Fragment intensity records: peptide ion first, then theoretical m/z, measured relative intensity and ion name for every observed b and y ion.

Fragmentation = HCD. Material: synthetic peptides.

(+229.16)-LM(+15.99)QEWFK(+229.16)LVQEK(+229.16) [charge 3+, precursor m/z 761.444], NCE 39
343.2543=100 <b1>,
376.2757=100 <y1>,
633.3769=88 <y3>,
732.4453=65 <y4>,
505.3183=53 <y2>,
845.5294=41 <y5>,
768.4711=35 <y8++>,
601.8973=29 <y6++>,
675.4315=24 <y7++>,
719.4019=24 <b7++>,
832.9924=18 <y9++>,
897.0217=18 <y10++>,
490.2897=12 <b2>,
747.3909=12 <b4>,
775.9439=12 <b8++>,
618.3483=6 <b3>,
825.4781=6 <b9++>,
889.5074=6 <b10++>,
954.0287=6 <b11++>,
1202.7872=6 <y6>

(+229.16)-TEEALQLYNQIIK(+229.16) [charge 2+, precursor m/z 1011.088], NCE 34
376.2757=100 <y1>,
489.3598=42 <y2>,
901.4828=39 <b6>,
773.4243=38 <b5>,
1014.5669=33 <b7>,
660.3402=30 <b4>,
589.3031=29 <b3>,
844.5453=23 <y5>,
1007.6087=23 <y6>,
331.2179=20 <b1>,
602.4438=16 <y3>,
1120.6927=16 <y7>,
460.2605=14 <b2>,
1248.7513=14 <y8>,
1532.8158=13 <b11>,
1177.6302=12 <b8>,
730.5024=10 <y4>,
1361.8354=9 <y9>

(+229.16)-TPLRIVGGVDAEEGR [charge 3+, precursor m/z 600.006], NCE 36
619.3770=100 <b10++>,
561.2627=61 <y5>,
232.1404=60 <y2>,
719.4168=51 <b12++>,
889.4010=44 <y9>,
783.9381=38 <b13++>,
734.3994=34 <y14++>,
331.2179=28 <b1>,
349.2315=27 <b4++>,
361.1830=27 <y3>,
175.1190=22 <y1>,
654.8955=21 <b11++>,
988.4694=20 <y10>,
676.2897=18 <y6>,
1101.5535=15 <y11>,
812.4488=13 <b14++>,
832.3795=11 <y8>,
541.3547=10 <b3>,
561.8635=7 <b9++>,
512.3292=5 <b8++>,
455.3078=4 <b6++>,
490.2256=4 <y4>,
405.7736=3 <b5++>,
483.8185=3 <b7++>,
775.3581=3 <y7>,
629.3309=2 <y12++>

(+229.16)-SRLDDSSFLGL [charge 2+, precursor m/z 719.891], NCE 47
408.7243=100 <b5++>,
816.4413=49 <b5>,
132.1019=31 <y1>,
701.4144=28 <b4>,
452.2403=23 <b6++>,
495.7563=23 <b7++>,
189.1234=22 <y2>,
990.5054=14 <b7>,
473.3033=12 <b2>,
302.2074=10 <y3>,
317.2022=9 <b1>,
903.4733=9 <b6>,
586.3874=6 <b3>,
1137.5737=4 <b8>

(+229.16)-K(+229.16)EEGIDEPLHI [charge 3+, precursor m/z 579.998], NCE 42
565.8265=100 <b6++>,
630.3478=39 <b7++>,
269.1608=26 <y2>,
678.8742=15 <b8++>,
451.7710=13 <b4++>,
508.3130=9 <b5++>,
423.2603=8 <b3++>,
358.7390=4 <b2++>,
1130.6458=3 <b6>,
587.4281=2 <b1>,
735.4162=2 <b9++>,
902.5347=2 <b4>,
1259.6884=2 <b7>,
294.2177=1 <b1++>,
716.4707=1 <b2>,
1015.6188=1 <b5>